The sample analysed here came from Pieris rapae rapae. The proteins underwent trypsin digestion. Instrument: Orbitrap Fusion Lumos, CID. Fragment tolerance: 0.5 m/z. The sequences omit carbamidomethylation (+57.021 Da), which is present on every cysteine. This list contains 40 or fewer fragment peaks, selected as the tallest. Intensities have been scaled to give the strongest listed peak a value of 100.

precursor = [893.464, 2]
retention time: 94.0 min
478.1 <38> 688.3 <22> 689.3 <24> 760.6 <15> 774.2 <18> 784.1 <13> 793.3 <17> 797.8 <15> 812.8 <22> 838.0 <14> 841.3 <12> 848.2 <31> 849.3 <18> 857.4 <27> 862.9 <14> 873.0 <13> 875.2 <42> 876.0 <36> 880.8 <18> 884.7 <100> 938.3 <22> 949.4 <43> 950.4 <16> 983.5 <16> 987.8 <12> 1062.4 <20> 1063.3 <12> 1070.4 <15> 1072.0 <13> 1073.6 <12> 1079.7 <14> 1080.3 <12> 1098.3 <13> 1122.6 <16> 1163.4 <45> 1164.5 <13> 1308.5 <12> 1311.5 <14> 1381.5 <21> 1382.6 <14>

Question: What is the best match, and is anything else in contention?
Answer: QYIAFTLTCPLPSFK - confident

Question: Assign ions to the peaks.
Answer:
* 478.1 = y4
* 688.3 = y6
* 848.2 = y7
* 849.3 = y7 13C
* 884.7 = prec-H2O(2+)
* 938.3 = b8
* 949.4 = y8
* 950.4 = y8 13C
* 1062.4 = y9
* 1063.3 = y9 13C
* 1080.3 = b9-H2O
* 1098.3 = b9
* 1163.4 = y10
* 1164.5 = y10 13C
* 1308.5 = b11
* 1381.5 = y12
* 1382.6 = y12 13C

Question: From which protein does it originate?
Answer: Peptidase M16 N-terminal domain-containing protein (PIBRA_LOCUS4189, A0A9P0X9T6, Pieris brassicae), residues 113 to 127 (shared; other genes: 1).

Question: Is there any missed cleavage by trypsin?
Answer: Missed sites: 0.